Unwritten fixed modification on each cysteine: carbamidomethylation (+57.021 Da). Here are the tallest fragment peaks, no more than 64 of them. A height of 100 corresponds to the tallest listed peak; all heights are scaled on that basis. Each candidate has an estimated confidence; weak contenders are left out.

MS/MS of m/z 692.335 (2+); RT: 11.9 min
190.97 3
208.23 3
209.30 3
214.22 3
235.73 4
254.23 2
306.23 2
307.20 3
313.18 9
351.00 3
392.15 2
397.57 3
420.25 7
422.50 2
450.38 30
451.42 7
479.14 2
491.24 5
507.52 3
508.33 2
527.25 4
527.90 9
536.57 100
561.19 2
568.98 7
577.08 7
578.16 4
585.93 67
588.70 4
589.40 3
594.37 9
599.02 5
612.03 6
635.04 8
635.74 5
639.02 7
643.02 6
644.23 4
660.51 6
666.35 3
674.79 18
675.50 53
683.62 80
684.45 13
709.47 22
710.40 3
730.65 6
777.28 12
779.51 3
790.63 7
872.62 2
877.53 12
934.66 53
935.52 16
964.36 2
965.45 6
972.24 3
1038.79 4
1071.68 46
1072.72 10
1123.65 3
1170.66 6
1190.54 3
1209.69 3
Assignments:
420.25 y4
491.24 y5 +A
675.50 y7 +SP
790.63 y8 +D
877.53 y9 +S
934.66 y10 +G
1071.68 y11 +H
536.57 y11++
1170.66 y12 +V
585.93 y12++
214.22 b2 +NV
313.18 b3 +V
450.38 b4 +H
507.52 b5 +G
594.37 b6 +S
709.47 b7 +D
1209.69 b13
779.51 b8-NH3
683.62 p-H2O++
451.42 b4 M+1
710.40 b7 M+1
935.52 y10 M+1
1072.72 y11 M+1
Peptide call: NVVHGSDSPASASR
Certainty: 0.99
Modified residues: none
Intensity explained: 74%
Cleavages seen: 9 of 13
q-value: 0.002
Residues whose order the peaks leave open: N1-V2, S8-P9, S11-S13

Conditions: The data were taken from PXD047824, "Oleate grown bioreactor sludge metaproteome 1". Sample conditions: organism: bioreactor sludge microbial community; material: anaerobic bioreactor sludge; treatment: oleate (C18:1); medium: oleate; extract: SDS-PAGE gel fraction, trypsin digest; method: nanoLC-MS/MS, LTQ-Orbitrap. The proteins were cleaved with trypsin. Fragmentation technique: CID. The fragment scans are low resolution (about ±0.5 m/z).